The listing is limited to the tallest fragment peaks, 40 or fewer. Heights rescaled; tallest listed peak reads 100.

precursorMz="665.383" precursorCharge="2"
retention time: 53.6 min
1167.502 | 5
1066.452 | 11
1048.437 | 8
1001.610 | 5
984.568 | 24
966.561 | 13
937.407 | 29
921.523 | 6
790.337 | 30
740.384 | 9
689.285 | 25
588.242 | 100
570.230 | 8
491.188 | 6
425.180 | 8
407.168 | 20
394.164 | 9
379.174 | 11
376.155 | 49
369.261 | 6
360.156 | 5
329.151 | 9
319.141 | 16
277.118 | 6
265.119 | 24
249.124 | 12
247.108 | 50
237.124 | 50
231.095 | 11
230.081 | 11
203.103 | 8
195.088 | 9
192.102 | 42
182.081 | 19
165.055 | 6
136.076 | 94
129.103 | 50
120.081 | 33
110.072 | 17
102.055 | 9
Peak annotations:
182.081	y1 +Y
329.151	y2 +F
1001.610	b8
102.055	imm E
120.081	imm F
136.076	imm Y
Best hit: KVKKFLQEFY, uncertain, 60%; else something unlisted, uncertain, 40%
Observed mass: 1328.751 Da

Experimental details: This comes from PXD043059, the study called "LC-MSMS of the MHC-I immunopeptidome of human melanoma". Organism(s): Homo sapiens. Conditions of this sample: extract: MHC class I immunoprecipitated peptides. Digestion protocol: none (no protease). Mass spectrometer used: orbitrap.